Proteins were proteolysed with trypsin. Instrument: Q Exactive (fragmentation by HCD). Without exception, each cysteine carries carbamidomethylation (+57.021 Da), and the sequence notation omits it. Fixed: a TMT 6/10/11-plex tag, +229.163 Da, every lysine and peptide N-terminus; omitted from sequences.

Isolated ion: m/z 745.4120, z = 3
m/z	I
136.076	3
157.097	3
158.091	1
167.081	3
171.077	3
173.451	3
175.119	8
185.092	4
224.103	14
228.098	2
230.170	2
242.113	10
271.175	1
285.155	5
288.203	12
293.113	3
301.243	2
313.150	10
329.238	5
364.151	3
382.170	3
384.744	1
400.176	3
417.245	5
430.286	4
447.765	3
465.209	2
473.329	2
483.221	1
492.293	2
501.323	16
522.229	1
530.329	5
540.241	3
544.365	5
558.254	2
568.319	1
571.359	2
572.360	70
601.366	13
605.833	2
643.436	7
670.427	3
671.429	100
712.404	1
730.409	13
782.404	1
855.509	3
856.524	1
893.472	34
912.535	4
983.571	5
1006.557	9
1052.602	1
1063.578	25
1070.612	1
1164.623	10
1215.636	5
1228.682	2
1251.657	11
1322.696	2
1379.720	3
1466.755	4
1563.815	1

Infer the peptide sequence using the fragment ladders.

Taking the precursor at m/z 745.4120 with its charge of 3+, we get a neutral mass of 2233.214 Da.

For the y series, read from the C-terminus and start from water plus a proton (19.018):
y1 175.119: +156.101 = R
y2 288.203: +113.084 = L/I
y3 417.245: +129.042 = E
y4 530.329: +113.084 = L/I
y5 601.366: +71.037 = A
y6 730.409: +129.043 = E
y7 893.472: +163.063 = Y
y8 1006.557: +113.085 = L/I
y9 1063.578: +57.021 = G
y10 1164.623: +101.045 = T
y11 1251.657: +87.034 = S
y12 1322.696: +71.039 = A
y13 1379.720: +57.024 = G
y14 1466.755: +87.035 = S
Delta (MH+ - last y): 767.47 = a stretch of undetermined residues

Starting from a proton (1.007), the b series reads from the N-terminus:
b1 329.238: +328.231 = V with the terminal +229.16
b2 430.286: +101.048 = T
b3 501.323: +71.037 = A
b4 572.360: +71.037 = A
b5 671.429: +99.069 = V
b7 855.509: +184.080 = a gap (could be P + S, in either order)
b8 912.535: +57.026 = G
b9 983.571: +71.036 = A
b10 1070.612: +87.041 = S
b12 1228.682: +158.070 = a gap (could be A + S, or G + T, in either order)

b 671.429 plus y 1466.755 differs from the neutral mass plus two protons by 97.04 = P

The peptide assignment is VTAAVPSGASTGIYEALELR, for which the calculated mass is 2233.216 Da. These steps cannot tell L from I.

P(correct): 0.99
Annotated peaks:
| m/z | ion |
|---|---|
| 671.429 | b5 |
| 572.360 | b4 |
| 893.472 | y7 |
| 1063.578 | y9 |
| 501.323 | b3 |
| 224.103 | int(PSG-18) |
| 601.366 | y5 |
| 730.409 | y6 |
| 288.203 | y2 |
| 1251.657 | y11 |
| 242.113 | int(PSG) |
| 313.150 | int(PSGA) |
| 1164.623 | y10 |
| 1006.557 | y8 |
| 175.119 | y1 |
| 643.436 | a5 |
| 329.238 | b1 |
| 417.245 | y3 |
| 544.365 | a4 |
| 983.571 | b9 |
| 530.329 | y4 |
| 430.286 | b2 |
| 912.535 | b8 |
| 185.092 | int(PS) |
| 1466.755 | y14 |
| 136.076 | immonium Y |
| 1379.720 | y13 |
| 855.509 | b7 |
| 364.151 | int(YEA) |
| 157.097 | int(PS-28) |
| 167.081 | int(PS-18) |
| 293.113 | int(YE) |
| 230.170 | cleaved tag |
| 473.329 | a3 |
| 301.243 | a1 |
| 1228.682 | b12 |
| 1322.696 | y12 |
| 271.175 | y2-17 |
| 1070.612 | b10 |
| 1052.602 | b10-18 |
| 712.404 | y6-18 |
| 158.091 | y1-17 |
| 782.404 | y15^2+ |